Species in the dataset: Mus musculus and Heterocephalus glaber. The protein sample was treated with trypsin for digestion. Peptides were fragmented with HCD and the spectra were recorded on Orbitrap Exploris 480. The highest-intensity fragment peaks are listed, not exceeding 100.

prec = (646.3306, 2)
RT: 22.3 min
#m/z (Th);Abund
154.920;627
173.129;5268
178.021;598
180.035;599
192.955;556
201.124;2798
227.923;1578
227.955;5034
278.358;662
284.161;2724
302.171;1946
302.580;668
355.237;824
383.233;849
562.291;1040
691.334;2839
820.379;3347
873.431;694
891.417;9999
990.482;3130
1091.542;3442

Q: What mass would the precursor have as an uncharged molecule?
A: 1290.647 Da, calculated as (m/z − 1.00728) × 2.

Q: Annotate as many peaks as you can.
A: 562.291 y5, 691.334 y6 +E, 820.379 y7 +E, 891.417 y8 +A, 990.482 y9 +V, 1091.542 y10 +T, 201.124 b2 +SL, 302.171 b3 +T, 284.161 b3-H2O, 383.233 b4-H2O, 173.129 a2

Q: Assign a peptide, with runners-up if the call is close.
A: SLTVAEEQTASR
Certainty: high, 99%